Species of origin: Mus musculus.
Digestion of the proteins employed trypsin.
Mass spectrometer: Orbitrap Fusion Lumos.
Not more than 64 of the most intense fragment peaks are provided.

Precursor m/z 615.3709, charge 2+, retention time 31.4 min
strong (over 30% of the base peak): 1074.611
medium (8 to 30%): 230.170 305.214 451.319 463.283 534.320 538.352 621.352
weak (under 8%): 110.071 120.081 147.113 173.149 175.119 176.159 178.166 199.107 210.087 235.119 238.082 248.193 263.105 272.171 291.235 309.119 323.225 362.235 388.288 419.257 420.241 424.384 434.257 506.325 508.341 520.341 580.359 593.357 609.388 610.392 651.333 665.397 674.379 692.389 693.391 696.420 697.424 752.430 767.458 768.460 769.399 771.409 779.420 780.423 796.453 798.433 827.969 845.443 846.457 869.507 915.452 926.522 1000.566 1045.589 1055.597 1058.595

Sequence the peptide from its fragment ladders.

A neutral mass of 1228.727 Da follows from the precursor at m/z 615.3709 with charge 2+.

The y ladder begins at 19.018 (water plus a proton) and is read from the C-terminus:
y1 451.319: +432.301 = K(+304.21)
y2 538.352: +87.033 = S
y3 609.388: +71.036 = A
y4 696.420: +87.032 = S
y5 767.458: +71.038 = A
Difference between MH+ and the last y ion: 462.28 = possibly A + S, or G + T, after taking off the terminal +304.21 (order not shown)

The b ions, taken from the N-terminus, build up from a proton (1.007):
b2 463.283: +462.276 = possibly A + S, or G + T, after taking off the terminal +304.21 (order not shown)
b3 534.320: +71.037 = A
b4 621.352: +87.032 = S
b5 692.389: +71.037 = A
b6 779.420: +87.031 = S
Taking water and the last b ion from MH+ leaves 432.30 = K(+304.21)

From these steps alone: [462.276 Da]ASASK[TMTpro].

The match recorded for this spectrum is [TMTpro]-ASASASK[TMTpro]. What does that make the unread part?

462.276 Da is [TMTpro]-AS, whose residues add up to 462.276.
Peptide mass: 1228.727 Da (calculated).

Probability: 99%
Explained peaks: 451.319 (y1) | 305.214 (cleaved tag) | 621.352 (b4) | 538.352 (y2) | 463.283 (b2) | 534.320 (b3) | 692.389 (b5) | 609.388 (y3) | 593.357 (a4) | 696.420 (y4) | 779.420 (b6) | 506.325 (a3) | 674.379 (b5-H2O) | 767.458 (y5) | 520.341 (y2-H2O)